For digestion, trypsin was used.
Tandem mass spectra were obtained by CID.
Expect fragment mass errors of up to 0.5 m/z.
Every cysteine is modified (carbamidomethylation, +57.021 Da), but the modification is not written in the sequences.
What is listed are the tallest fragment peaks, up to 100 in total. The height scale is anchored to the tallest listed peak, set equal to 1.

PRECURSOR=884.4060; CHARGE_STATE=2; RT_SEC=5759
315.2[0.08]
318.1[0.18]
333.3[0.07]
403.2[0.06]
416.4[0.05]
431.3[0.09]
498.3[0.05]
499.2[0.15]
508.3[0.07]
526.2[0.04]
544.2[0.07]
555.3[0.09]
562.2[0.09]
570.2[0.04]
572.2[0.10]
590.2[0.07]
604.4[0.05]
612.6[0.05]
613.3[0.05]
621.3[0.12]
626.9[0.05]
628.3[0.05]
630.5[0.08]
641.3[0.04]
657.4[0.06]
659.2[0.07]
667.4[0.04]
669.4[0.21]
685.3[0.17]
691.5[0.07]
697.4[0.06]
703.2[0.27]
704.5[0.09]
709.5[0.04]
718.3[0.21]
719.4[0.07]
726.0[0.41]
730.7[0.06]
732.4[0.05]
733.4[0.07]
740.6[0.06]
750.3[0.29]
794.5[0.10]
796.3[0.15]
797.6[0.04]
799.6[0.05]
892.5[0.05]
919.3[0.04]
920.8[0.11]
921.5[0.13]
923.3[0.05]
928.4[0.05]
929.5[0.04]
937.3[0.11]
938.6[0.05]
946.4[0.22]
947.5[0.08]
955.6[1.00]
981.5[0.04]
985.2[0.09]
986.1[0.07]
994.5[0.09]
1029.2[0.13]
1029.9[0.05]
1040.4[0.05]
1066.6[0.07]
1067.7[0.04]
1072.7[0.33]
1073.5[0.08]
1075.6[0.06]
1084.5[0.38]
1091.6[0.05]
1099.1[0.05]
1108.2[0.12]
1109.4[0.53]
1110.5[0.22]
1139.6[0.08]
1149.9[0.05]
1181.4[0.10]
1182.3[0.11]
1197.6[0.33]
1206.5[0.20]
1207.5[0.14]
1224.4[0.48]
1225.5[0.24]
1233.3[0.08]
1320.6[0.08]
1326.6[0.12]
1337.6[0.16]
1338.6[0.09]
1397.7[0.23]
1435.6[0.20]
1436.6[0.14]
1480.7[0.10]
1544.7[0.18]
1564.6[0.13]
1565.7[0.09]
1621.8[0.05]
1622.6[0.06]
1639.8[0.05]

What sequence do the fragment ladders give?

Precursor neutral mass is 1766.797 Da (m/z 884.4060, charge state 2+).

y series, reading in from the C-terminus, initial value water plus a proton (19.018):
y? 562.2: +543.2 = a gap, not read here
y? 718.3: +156.1 = R
y? 946.4: +228.1 = a gap that fits D + L/I, or E + V, or M + P, or N + N (order open)
y? 1109.4: +163.0 = Y
y? 1224.4: +115.0 = D
y? 1337.6: +113.2 = L/I
y? 1565.7: +228.1 = a gap that fits D + L/I, or E + V, or M + P, or N + N (order open)
How far from the last y ion to MH+? 202.1 = a gap that fits A + M, or D + S, or T + T (order open)

b fragments, read from the N-terminus, starting with one proton (1.007):
b? 318.1: +317.1 = a gap that fits M + W (order open)
b? 659.2: +341.1 = a gap, not read here
b? 937.3: +278.1 = a gap that fits D + Y, or F + M, or M + M(+15.99) (order open)
b? 1206.5: +269.2 = a gap that fits L/I + R (order open)
b? 1435.6: +229.1 = a gap that fits D + N, or K/Q + T (order open)
b? 1564.6: +129.0 = E
b? 1621.8: +57.2 = G
Step from the last b ion to MH+ less water: 128.0 = K/Q

Given the precursor mass, the b ion at 318.1 and the y ion at 1565.7 break bonds that are 115.0 apart: D
Given the precursor mass, the b ion at 318.1 and the y ion at 1337.6 break bonds that are 113.1 apart: L/I
Given the precursor mass, the b ion at 937.3 and the y ion at 946.4 break bonds that are 114.9 apart: D
Given the precursor mass, the b ion at 937.3 and the y ion at 718.3 break bonds that are 113.2 apart: L/I

The steps fix [202.1 Da]DLLDYDLR[229.1 Da]EG(K/Q), where a mass stands for residues that they leave open. L is written for L/I.

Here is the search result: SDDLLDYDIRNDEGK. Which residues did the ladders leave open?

202.1: SD, 202.059 by calculation
229.1: ND, 229.070 by calculation
The peptide's calculated mass is 1766.796 Da.

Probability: 99%
Identified fragments: 318.1 is b3+ | 403.2 is a4+ | 526.2 is b5-H2O+ | 555.3 is y9++ | 562.2 is y5+ | 641.3 is b6-H2O+ | 659.2 is b6+ | 669.4 is y11++ | 718.3 is y6+ | 719.4 is y6+ isotope | 726.0 is y12++ | 919.3 is b8-H2O+ | 928.4 is y8-H2O+ | 937.3 is b8+ | 946.4 is y8+ | 947.5 is y8+ isotope | 1109.4 is y9+ | 1110.5 is y9+ isotope | 1206.5 is b10+ | 1224.4 is y10+ | 1225.5 is y10+ isotope | 1337.6 is y11+ | 1338.6 is y11+ isotope | 1435.6 is b12+ | 1436.6 is b12+ isotope | 1564.6 is b13+ | 1565.7 is y13+ | 1621.8 is b14+